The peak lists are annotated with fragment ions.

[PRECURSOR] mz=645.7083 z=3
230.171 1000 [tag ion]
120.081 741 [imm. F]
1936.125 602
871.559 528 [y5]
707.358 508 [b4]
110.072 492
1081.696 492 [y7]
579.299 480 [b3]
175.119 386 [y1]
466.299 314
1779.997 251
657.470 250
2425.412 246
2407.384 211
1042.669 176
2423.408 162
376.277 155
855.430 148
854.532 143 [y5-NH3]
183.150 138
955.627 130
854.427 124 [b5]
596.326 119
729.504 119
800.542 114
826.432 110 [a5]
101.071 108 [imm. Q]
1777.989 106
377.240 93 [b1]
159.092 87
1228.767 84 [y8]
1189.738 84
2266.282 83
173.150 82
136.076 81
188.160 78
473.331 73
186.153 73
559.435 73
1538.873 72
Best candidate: [+229.1629]-FSDQFPLPLK[+229.1629]ER
Probability: 99%
Formula: C85[13C]8H145N19[15N]2O23 | Monoisotopic mass: 1934.1031 Da | Precursor error: -0.0 ppm | Matched intensity: 51% | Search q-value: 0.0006 | Protein: Transportin-1 (TNPO1, Q92973) | Precursor neutral mass: 1934.103 Da

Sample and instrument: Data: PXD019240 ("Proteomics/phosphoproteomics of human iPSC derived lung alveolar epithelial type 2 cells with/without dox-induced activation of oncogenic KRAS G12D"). The sample was prepared from Homo sapiens. Sample details: strain: iPSC line with NKX2-1 GFP and SFTPC tdTomato reporters; material: iPSC-derived alveolar epithelial type 2 cells; genotype: doxycycline-inducible KRAS G12D in AAVS1; extract: whole proteome; tmt mix: doxycycline vs vehicle. The digest was prepared with trypsin. The instrument in this experiment was Q Exactive HF-X. Note that fragments of known charge are reported as if singly charged.